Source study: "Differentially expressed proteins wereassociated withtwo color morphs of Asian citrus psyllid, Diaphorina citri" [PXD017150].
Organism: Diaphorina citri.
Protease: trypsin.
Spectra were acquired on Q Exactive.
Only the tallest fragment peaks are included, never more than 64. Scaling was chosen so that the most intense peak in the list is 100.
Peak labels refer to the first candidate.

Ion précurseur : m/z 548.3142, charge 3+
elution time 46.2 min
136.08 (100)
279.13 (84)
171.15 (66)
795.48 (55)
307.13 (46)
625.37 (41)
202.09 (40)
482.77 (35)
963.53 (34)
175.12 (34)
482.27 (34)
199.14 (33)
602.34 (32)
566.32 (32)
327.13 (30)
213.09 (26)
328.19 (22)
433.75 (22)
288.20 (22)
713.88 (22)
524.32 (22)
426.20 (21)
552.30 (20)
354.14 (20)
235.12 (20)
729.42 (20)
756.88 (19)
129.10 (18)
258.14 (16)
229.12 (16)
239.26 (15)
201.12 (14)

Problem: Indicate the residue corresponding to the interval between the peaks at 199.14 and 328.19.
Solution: The gap is 129.05, which matches glutamate (E), residue mass 129.04.

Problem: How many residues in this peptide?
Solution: 15 residues in total.

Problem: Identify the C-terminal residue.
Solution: Arginine, written R.

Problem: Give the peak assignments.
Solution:
171.15 a2
482.77 y8^2+ M+1
963.53 y8
175.12 y1
482.27 y8^2+
199.14 b2
566.32 y10^2+
328.19 b3
433.75 y7^2+
713.88 y13-H2O^2+
729.42 y6

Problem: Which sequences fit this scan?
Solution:
#1 VVEIAPAPHLDINVR 0.99

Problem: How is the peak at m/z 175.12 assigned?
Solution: m/z 175.12 represents y1, namely the last residue (R), charge 1+.

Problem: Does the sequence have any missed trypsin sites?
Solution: Missed cleavages: none.

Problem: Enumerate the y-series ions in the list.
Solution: y1, y6, y7, y8 and y10.